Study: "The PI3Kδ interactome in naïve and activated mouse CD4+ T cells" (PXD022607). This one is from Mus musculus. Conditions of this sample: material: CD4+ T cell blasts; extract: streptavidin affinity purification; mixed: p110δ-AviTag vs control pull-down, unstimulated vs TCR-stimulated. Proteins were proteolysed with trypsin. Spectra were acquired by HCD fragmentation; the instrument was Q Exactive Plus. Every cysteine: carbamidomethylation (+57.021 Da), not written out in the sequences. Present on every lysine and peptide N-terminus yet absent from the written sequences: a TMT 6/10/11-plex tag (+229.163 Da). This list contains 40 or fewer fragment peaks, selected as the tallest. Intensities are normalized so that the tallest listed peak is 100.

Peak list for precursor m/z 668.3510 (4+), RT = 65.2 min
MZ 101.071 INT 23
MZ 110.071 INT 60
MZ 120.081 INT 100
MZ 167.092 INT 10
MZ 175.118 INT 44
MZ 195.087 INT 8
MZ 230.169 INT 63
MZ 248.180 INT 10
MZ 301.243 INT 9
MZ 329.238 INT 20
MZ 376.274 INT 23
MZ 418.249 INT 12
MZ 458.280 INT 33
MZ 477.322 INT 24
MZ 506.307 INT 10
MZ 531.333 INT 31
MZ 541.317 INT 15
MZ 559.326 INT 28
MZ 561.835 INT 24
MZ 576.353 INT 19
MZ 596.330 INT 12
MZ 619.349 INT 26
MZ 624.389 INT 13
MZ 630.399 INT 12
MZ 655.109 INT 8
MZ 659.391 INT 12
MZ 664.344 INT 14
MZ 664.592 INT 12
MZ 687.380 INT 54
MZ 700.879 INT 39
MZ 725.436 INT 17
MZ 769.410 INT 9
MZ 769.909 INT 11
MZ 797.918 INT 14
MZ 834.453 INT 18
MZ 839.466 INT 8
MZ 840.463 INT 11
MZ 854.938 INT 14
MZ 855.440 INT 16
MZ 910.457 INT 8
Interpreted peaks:
175.118,y1 +R
506.307,y4 +FAL
561.835,y7(2+) +KCV
619.349,y8(2+) +D
700.879,y9(2+) +Y
769.410,y10(2+) +H
797.918,y11(2+) +G
854.938,y12(2+) +N
329.238,b1 +V
458.280,b2 +E
559.326,b3 +T
687.380,b4 +Q
834.453,b5 +F
910.457,y13-NH3(2+)
541.317,b3-H2O
301.243,a1
531.333,a3
659.391,a4
167.092,int. GH-CO
195.087,int. GH
101.071,imm. Q
110.071,imm. H
120.081,imm. F
230.169,whole tag
769.909,y10(2+) M+1
855.440,y12(2+) M+1
Matches:
#1 VETQFQNGHYDKCVFALR - firm, 99%
Elemental formula: C114[13C]8H186N30[15N]2O33S | Theoretical neutral mass: 2669.3790 Da | Share of listed intensity explained: 78% | From protein: Acetyl-CoA carboxylase 1 (Acaca, Q5SWU9)